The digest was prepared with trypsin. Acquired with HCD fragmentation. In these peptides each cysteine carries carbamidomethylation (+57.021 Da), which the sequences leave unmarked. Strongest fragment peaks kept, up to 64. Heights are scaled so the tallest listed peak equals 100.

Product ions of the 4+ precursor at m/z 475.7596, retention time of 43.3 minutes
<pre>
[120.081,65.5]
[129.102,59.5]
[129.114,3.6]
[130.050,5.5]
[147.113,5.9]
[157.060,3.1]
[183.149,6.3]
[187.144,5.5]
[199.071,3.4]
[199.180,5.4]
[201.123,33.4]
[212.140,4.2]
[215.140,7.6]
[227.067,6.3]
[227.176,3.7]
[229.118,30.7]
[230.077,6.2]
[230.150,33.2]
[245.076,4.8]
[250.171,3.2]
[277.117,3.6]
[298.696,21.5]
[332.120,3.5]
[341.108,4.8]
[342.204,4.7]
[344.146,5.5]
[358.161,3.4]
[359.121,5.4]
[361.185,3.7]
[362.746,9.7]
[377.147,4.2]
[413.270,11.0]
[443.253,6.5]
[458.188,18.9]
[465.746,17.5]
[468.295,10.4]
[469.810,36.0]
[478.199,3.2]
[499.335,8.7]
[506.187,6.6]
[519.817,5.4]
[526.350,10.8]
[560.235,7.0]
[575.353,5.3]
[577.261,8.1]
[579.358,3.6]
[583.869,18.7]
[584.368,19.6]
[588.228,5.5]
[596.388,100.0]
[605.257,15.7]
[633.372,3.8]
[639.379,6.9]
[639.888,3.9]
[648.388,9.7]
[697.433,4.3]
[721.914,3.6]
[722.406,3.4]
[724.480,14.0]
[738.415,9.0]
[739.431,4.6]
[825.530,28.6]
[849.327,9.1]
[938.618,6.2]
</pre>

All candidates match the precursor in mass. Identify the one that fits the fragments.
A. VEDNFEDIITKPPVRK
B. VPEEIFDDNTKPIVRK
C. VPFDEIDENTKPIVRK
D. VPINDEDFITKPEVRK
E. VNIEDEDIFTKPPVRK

A, that is, VEDNFEDIITKPPVRK.

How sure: very high
Ions assigned:
y(1): 147.113
y(4): 499.335
y(4)++: 250.171
y(5): 596.388
y(5)++: 298.696
y(6): 724.480
y(6)++: 362.746
y(7): 825.530
y(7)++: 413.270
y(8): 938.618
y(8)++: 469.810
y(9)++: 526.350
y(10)++: 583.869
y(11)++: 648.388
b(2): 229.118
b(3): 344.146
b(4): 458.188
b(5): 605.257
b(7): 849.327
y(1)-H2O: 129.102
y(5)-NH3: 579.358
y(10)-NH3++: 575.353
y(11)-H2O++: 639.379
b(5)-NH3: 588.228
a(2): 201.123
a(5): 577.261
int. IT-CO: 187.144
int. II-CO: 199.180
int. TK-H2O: 212.140
int. IT: 215.140
int. ED-H2O: 227.067
int. II: 227.176
int. DN: 230.077
int. TK: 230.150
int. ED: 245.076
int. FE: 277.117
int. EDN-H2O: 341.108
int. DII: 342.204
int. EDI: 358.161
int. EDN: 359.121
int. DNF: 377.147
int. DIIT: 443.253
int. EDNF: 506.187
F immonium: 120.081
R immonium: 129.114
y(10)++ 13C: 584.368